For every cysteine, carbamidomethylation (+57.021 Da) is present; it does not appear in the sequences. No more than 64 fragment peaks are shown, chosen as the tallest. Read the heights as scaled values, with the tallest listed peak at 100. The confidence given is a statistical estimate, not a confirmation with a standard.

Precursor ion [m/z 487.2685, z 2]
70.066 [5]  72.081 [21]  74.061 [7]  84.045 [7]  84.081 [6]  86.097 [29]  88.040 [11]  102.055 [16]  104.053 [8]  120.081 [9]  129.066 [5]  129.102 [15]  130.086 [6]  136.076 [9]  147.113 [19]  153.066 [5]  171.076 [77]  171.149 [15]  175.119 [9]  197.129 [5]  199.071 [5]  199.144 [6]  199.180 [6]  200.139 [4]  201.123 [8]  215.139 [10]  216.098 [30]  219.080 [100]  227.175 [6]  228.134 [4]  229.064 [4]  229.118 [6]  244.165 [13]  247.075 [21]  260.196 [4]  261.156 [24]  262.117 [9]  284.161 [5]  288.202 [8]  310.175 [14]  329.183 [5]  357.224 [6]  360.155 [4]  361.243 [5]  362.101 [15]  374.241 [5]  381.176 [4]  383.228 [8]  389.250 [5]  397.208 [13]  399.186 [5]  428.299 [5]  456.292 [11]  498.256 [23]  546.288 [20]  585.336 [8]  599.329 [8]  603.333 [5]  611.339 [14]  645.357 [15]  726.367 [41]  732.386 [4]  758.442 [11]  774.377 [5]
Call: TNLVEEIR
Confidence: 0.99
Mods: none
Molecular formula: C41H72N12O15
Share of listed intensity explained: 22%
Cleavages seen: 5 of 7
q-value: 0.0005
Fragment ions: 72.081: imm V | 74.061: a1 | 84.045: imm E-H2O | 86.097: imm L/I | 102.055: imm E | 175.119: y1 | 199.071: b2-NH3 | 216.098: b2 | 288.202: y2 | 329.183: b3 | 546.288: y4 | 645.357: y5 | 758.442: y6

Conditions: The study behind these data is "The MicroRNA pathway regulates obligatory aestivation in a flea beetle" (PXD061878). The biological material was derived from Psylliodes chrysocephalus. Sample conditions: material: whole body, adult females (pool of 4). For digestion, trypsin was used. Fragmentation: HCD; instrument: Q Exactive.